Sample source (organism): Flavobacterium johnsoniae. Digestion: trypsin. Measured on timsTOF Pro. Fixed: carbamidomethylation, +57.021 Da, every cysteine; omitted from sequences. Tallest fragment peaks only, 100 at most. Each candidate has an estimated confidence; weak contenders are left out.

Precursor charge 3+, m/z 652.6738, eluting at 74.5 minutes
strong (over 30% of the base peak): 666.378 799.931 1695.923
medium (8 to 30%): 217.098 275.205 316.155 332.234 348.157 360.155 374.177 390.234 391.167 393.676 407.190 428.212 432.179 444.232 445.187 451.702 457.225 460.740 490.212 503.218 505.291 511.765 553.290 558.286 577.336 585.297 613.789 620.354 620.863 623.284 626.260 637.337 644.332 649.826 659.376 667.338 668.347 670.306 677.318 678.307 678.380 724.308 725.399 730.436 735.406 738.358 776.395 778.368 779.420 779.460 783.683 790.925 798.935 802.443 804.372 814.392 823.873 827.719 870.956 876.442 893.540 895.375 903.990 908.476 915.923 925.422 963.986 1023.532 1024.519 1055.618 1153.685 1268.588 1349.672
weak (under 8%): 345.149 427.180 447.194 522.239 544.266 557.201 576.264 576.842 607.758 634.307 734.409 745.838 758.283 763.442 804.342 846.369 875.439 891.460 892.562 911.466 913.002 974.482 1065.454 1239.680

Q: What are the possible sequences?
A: MEVELDSPYILLYDKK
Confidence: confident, 99%

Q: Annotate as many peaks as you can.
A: 275.205 y2, 348.157 int. SPY, 360.155 b3, 390.234 y3, 407.190 int. YDK, 553.290 y4, 576.842 y9^2, 620.354 y10^2, 666.378 y5, 725.399 y12-H2O^2, 734.409 y12^2, 763.442 int. PYILLY, 779.460 y6, 798.935 y13^2, 804.342 b7, 892.562 y7, 903.990 y15-H2O^2, 913.002 y15^2, 1055.618 y8, 1239.680 y10, 1695.923 y14

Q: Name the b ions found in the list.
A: b3 and b7.

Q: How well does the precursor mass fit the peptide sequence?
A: Expected m/z 652.6727; deviation +1.7 ppm.

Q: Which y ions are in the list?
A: y2, y3, y4, y5, y6, y7, y8, y9, y10, y12, y13, y14 and y15.